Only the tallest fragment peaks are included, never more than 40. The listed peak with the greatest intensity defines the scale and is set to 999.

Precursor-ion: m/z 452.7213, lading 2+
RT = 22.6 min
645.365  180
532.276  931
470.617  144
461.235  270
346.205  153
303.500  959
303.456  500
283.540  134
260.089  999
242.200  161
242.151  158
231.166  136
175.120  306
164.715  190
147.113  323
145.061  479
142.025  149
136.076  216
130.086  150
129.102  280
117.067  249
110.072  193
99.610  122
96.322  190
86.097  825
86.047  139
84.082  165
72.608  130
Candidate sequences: {"SGDLADAQK": 0.99}
Mods: none
Calculated mass: 903.4298 Da
Error: -1.9 ppm
Share of listed intensity explained: 57%
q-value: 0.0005
Source protein: Kazachoc, isoform G (kcc, A0A0B4LGD3)
Residues: 401-409
Organism: Drosophila melanogaster
Order taken from the database: S1-G2, A7-Q8
Fragment assignments: {"y1+": 147.113, "y3+": 346.205, "y4+": 461.235, "y5+": 532.276, "y6+": 645.365, "b2+": 145.061, "b3+": 260.089, "y1-H2O+": 129.102, "y1-NH3+": 130.086, "a2+": 117.067, "immonium K-NH3": 84.082, "immonium L/I": 86.097}

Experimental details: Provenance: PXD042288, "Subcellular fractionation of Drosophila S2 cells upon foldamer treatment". The material is from Drosophila melanogaster. Sample details: material: cultured cells; medium: Schneider's Drosophila medium; time: 48 h. Protein digestion was performed with trypsin. Data were collected with HCD fragmentation on Q Exactive HF.